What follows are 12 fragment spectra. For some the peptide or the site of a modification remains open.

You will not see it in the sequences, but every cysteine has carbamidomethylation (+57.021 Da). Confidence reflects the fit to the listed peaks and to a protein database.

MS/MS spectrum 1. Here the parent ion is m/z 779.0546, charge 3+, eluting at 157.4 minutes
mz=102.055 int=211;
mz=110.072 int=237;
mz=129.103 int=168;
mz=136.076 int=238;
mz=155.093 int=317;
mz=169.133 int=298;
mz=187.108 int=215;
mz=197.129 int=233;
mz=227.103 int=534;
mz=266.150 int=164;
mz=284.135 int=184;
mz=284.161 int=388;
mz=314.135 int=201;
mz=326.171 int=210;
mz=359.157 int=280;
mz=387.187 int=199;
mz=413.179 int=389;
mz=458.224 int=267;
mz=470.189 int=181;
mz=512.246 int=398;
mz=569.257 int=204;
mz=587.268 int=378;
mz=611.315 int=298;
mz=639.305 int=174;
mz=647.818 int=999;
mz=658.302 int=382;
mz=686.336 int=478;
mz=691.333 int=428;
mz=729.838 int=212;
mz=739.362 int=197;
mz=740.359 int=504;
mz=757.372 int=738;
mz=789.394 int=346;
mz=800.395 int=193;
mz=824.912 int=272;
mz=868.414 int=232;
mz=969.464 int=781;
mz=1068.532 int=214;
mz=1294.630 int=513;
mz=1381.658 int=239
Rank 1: VSAEAEVAPVSPEVTQEVVEEH
ID confidence: 90%
Mods: none
Organism: Homo sapiens
Labelled peaks: b2 187.108, b4 387.187, b5 458.224, b6 587.268, b7 686.336, b8 757.372, y11-H2O++ 639.305, b6-H2O 569.257, b8-H2O 739.362, int PVS-H2O 266.150, int PVS 284.161, int SPE 314.135, int PEV 326.171, int TQE 359.157, E immonium 102.055, H immonium 110.072

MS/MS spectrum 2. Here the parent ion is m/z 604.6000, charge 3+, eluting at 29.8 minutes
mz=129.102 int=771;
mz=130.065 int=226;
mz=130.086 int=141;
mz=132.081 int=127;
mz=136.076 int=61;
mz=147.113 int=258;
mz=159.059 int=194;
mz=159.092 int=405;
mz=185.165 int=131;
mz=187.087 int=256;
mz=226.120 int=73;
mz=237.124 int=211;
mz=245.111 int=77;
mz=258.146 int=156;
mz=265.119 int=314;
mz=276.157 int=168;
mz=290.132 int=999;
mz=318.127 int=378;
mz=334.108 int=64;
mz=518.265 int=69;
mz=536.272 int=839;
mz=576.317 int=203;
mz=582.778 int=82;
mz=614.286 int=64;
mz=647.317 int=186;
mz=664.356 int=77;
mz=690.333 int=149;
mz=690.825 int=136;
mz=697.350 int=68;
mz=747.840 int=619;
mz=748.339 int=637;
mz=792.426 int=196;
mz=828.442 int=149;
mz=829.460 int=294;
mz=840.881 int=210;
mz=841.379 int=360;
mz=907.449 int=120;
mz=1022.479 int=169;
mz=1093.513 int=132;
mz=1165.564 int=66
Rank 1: MWNN(deam)TAADDKQPYEK
ID confidence: 50%
Alternative assignments: MWN(deam)NTAADDKQPYEK (45%)
Organism: Homo sapiens
Labelled peaks, assuming the first: y1 147.113, y2 276.157, y4 536.272, y6 792.426, y7 907.449, y8 1022.479, y9 1093.513, y10++ 582.778, y12++ 690.825, y13++ 747.840, y14++ 840.881, b2 318.127, y1-H2O 129.102, y1-NH3 130.086, y2-H2O 258.146, y4-H2O 518.265, a2 290.132, int QP 226.120, Y immonium 136.076, W immonium 159.092, y13++ isotope 748.339, y14++ isotope 841.379

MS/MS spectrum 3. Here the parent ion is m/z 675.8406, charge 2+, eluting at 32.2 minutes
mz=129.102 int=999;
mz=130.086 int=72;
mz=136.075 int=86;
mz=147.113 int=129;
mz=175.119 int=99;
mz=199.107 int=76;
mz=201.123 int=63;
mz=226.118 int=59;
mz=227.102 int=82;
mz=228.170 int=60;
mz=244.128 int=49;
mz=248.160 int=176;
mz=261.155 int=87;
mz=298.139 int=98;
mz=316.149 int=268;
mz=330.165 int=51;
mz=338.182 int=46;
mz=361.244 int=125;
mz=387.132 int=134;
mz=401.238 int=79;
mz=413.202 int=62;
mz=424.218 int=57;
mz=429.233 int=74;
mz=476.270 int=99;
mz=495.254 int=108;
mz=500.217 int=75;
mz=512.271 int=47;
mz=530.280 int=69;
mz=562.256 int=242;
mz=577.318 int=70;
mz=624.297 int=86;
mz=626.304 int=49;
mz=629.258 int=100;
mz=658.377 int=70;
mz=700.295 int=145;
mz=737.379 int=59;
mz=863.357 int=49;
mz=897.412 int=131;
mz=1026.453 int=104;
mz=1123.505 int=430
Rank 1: VKPECLEAYNK
ID confidence: 99%
Mods: only the fixed ones
Organism: Homo sapiens
Labelled peaks: y1 147.113, y2 261.155, y3 424.218, y4 495.254, y5 624.297, y6 737.379, y7 897.412, y8 1026.453, y9 1123.505, y9++ 562.256, y10++ 626.304, b2 228.170, y1-H2O 129.102, y1-NH3 130.086, y2-NH3 244.128, int PEC 387.132, int PECL 500.217, int PECLE 629.258, int PECLEA 700.295, Y immonium 136.075

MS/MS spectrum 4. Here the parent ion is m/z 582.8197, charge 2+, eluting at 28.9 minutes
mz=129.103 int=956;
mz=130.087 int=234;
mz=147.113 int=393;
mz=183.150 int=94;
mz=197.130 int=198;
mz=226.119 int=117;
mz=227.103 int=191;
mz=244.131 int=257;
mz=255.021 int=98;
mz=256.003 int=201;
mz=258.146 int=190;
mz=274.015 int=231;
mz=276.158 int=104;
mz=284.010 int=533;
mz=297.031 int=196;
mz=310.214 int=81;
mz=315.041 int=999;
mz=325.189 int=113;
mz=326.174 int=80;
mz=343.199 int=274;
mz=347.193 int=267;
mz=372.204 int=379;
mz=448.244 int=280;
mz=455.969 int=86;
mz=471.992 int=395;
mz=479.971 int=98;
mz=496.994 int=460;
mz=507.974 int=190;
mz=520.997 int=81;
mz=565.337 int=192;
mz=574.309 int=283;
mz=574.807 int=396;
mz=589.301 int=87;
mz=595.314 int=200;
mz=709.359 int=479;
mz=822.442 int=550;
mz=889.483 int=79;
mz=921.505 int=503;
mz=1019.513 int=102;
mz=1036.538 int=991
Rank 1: KDVINFTAEK
ID confidence: 99%
Mods: none
Organism: Homo sapiens
Labelled peaks: y1 147.113, y2 276.158, y3 347.193, y4 448.244, y5 595.314, y6 709.359, y7 822.442, y8 921.505, y9 1036.538, b2 244.131, b3 343.199, b8 889.483, y1-H2O 129.103, y1-NH3 130.087, y2-H2O 258.146, y9-NH3 1019.513, b2-H2O 226.119, b2-NH3 227.103, b3-H2O 325.189, b3-NH3 326.174, p-NH3++ 574.309, p-NH3++ isotope 574.807

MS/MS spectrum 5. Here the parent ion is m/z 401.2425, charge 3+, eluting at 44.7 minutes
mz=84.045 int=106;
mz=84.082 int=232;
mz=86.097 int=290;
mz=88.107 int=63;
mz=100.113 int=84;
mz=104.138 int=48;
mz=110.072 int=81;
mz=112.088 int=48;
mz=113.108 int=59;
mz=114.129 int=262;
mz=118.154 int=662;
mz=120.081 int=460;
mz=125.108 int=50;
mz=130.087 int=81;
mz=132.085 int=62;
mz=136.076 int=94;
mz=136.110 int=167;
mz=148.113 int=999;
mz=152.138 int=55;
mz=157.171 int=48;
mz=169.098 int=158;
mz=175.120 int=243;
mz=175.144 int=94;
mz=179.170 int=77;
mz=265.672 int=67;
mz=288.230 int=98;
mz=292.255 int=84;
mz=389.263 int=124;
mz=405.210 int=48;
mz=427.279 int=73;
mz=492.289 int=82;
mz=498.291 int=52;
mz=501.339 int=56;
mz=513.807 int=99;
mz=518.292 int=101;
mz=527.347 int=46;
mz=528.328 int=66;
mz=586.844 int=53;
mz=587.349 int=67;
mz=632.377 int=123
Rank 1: FARVPLQ(deam)TIR
ID confidence: 60%
Labelled peaks: y1 175.120, y4 518.292, L/I immonium 86.097, R-NH3 immonium 112.088, F immonium 120.081

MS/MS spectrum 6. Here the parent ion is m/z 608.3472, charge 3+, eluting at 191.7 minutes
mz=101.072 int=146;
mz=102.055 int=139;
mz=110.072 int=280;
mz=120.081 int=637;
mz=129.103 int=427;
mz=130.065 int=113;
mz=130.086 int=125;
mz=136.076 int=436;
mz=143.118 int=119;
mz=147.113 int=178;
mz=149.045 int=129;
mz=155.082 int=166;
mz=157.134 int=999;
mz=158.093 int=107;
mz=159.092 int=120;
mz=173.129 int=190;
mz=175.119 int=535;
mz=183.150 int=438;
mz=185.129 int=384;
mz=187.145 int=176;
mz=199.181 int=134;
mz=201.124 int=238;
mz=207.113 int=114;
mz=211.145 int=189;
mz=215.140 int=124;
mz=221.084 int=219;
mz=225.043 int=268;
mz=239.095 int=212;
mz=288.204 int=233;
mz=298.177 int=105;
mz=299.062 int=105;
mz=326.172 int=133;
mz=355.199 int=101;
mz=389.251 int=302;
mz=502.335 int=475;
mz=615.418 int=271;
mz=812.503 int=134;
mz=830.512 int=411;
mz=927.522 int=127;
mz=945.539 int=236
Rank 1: AIEPLSGPLDGGTLLTIR
ID confidence: 90%
Mods: none
Organism: Homo sapiens
Labelled peaks: y1 175.119, y2 288.204, y3 389.251, y4 502.335, y5 615.418, y8 830.512, y9 945.539, b2 185.129, y1-NH3 158.093, y8-H2O 812.503, y9-H2O 927.522, a2 157.134, int GP 155.082, int LS-CO 173.129, int PL-CO 183.150, int TL-CO 187.145, int LS 201.124, int PL 211.145, int TL 215.140, int PLS 298.177, int PLD 326.172, int PLSG 355.199, E immonium 102.055

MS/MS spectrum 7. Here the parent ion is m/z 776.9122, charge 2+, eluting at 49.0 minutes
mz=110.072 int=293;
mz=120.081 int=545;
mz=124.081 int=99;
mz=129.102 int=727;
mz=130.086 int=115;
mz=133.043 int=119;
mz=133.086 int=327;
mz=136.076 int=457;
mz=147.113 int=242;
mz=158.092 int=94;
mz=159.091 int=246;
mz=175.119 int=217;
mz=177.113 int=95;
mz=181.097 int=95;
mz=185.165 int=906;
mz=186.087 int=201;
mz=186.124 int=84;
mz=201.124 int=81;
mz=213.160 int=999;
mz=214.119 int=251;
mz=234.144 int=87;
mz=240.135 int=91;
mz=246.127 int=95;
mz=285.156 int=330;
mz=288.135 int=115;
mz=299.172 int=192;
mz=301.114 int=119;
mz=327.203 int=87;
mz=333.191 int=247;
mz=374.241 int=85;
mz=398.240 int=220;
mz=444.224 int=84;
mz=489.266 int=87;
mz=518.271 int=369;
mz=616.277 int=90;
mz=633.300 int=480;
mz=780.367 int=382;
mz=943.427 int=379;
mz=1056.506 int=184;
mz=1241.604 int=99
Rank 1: VLVNALYFN(deam)GQWK
ID confidence: 98%
Mods: deamidation on N9
Organism: Homo sapiens
Labelled peaks: y1 147.113, y2 333.191, y4 518.271, y5 633.300, y6 780.367, y7 943.427, y8 1056.506, y10 1241.604, b2 213.160, y1-H2O 129.102, y1-NH3 130.086, y3-NH3 444.224, y5-NH3 616.277, a2 185.165, int NA-CO 158.092, int NA 186.087, int VN-CO 186.124, int VN 214.119, int VNA 285.156, int NAL 299.172, int N(deam)GQ 301.114, int LVN 327.203, int LVNA 398.240, F immonium 120.081, Y immonium 136.076, W immonium 159.091

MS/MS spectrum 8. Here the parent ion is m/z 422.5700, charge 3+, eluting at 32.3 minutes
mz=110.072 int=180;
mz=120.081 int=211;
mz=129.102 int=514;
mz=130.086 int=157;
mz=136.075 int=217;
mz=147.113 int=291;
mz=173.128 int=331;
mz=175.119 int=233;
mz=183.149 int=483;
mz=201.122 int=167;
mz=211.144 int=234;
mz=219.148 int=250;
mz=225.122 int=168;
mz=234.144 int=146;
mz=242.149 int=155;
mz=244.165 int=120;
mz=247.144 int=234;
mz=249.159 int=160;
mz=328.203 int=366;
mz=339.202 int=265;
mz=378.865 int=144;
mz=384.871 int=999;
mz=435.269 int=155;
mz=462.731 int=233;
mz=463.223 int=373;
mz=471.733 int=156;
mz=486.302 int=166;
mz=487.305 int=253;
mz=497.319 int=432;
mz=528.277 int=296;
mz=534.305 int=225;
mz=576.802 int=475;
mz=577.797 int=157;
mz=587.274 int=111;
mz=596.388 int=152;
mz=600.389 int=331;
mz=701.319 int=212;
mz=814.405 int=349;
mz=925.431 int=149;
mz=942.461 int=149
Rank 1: IPLQINSHESK
ID confidence: 90%
Mods: none
Organism: Homo sapiens
Labelled peaks: y1 147.113, y2 234.144, y5 587.274, y6 701.319, y7 814.405, y8 942.461, y8++ 471.733, y9++ 528.277, y10++ 576.802, y10+++ 384.871, b2 211.144, y1-H2O 129.102, y1-NH3 130.086, y8-NH3 925.431, y8-H2O++ 462.731, y8-NH3++ 463.223, a2 183.149, int PLQ 339.202, H immonium 110.072

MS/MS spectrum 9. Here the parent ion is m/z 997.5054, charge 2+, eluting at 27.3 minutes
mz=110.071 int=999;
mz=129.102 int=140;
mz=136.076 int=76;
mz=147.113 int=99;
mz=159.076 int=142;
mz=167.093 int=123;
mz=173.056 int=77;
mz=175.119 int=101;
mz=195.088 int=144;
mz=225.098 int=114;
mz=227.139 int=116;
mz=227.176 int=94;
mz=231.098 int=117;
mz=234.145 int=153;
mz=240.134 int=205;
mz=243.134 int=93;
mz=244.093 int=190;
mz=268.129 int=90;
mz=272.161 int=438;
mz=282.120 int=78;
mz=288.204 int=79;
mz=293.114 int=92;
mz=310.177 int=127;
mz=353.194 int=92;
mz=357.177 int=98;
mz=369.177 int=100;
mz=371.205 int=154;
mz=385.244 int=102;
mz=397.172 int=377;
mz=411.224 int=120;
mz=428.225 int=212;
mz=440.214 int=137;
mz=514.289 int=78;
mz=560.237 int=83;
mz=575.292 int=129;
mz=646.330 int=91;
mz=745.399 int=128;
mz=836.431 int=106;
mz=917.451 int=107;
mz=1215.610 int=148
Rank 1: SALLEQHGLQGDVAFGHSK
ID confidence: 99%
Mods: none
Organism: Homo sapiens
Labelled peaks: y1 147.113, y2 234.145, y3 371.205, y4 428.225, y5 575.292, y6 646.330, y7 745.399, y9 917.451, y12 1215.610, b2 159.076, b3 272.161, b4 385.244, b5 514.289, b8 836.431, y1-H2O 129.102, y3-H2O 353.194, int HG-CO 167.093, int GD 173.056, int HG 195.088, int HS 225.098, int LL 227.176, int LE 243.134, int GHS 282.120, H immonium 110.071

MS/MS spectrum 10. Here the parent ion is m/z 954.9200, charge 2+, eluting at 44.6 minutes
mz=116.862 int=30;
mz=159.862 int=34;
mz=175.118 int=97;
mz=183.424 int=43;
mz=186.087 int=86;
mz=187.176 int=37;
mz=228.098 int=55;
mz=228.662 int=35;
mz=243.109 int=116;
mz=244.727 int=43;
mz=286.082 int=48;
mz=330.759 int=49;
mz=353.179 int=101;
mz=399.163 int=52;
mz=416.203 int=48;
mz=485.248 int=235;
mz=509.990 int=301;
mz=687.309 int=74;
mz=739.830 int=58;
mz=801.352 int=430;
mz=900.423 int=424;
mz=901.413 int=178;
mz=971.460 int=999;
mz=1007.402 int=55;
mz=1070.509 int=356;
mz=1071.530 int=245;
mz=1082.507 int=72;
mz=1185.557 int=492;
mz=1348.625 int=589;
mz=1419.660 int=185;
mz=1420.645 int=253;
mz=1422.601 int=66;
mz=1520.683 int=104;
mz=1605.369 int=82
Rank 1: (carb)-QGCTAYDVAVNSDFYR
ID confidence: 90%
Mods: carbamylation on the N-terminus
Organism: Homo sapiens
Labelled peaks: y1 175.118, y3 485.248, y5 687.309, y6 801.352, y7 900.423, y8 971.460, y9 1070.509, y10 1185.557, y11 1348.625, y12 1419.660, y13 1520.683

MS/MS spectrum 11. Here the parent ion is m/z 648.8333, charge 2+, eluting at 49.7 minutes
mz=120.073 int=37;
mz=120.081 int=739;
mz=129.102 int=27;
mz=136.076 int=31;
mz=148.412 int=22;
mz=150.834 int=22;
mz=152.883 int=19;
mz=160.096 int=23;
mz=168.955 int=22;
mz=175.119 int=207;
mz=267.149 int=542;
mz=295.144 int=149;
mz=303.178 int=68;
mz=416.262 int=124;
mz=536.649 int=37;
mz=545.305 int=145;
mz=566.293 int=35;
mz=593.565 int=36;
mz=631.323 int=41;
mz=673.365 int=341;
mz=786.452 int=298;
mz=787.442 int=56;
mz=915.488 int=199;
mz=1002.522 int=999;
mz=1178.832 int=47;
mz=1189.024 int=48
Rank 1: FFSELQEIQR
ID confidence: 99%
Mods: none
Organism: Homo sapiens
Labelled peaks: y1 175.119, y2 303.178, y3 416.262, y4 545.305, y5 673.365, y6 786.452, y7 915.488, y8 1002.522, b2 295.144, y9-H2O++ 566.293, a2 267.149, F immonium 120.081

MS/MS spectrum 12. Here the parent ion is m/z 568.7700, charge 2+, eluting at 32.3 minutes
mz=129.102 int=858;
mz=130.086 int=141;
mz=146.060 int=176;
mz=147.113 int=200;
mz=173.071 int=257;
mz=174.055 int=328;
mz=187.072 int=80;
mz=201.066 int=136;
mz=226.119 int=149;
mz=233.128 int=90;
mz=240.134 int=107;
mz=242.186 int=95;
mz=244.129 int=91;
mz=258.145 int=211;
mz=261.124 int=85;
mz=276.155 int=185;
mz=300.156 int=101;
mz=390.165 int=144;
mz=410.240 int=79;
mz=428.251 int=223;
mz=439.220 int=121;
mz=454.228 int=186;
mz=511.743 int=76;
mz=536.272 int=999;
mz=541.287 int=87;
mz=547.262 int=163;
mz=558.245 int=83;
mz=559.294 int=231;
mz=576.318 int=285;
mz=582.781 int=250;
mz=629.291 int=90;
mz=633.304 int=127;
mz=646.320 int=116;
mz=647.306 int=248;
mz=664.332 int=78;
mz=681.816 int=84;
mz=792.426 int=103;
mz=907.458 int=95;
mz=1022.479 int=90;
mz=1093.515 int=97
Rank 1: (carb)-ADDKQPYEK
ID confidence: 90%
Mods: carbamylation on the N-terminus
Organism: Homo sapiens
Labelled peaks: y1 147.113, y2 276.155, y3 439.220, y4 536.272, y5 664.332, y6 792.426, y7 907.458, y7++ 454.228, y8 1022.479, y8++ 511.743, y1-H2O 129.102, y1-NH3 130.086, y2-H2O 258.145, y5-H2O 646.320, y5-NH3 647.306, int PYE 390.165

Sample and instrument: Sampled organism(s): Homo sapiens. The technique used to fragment the peptides was HCD.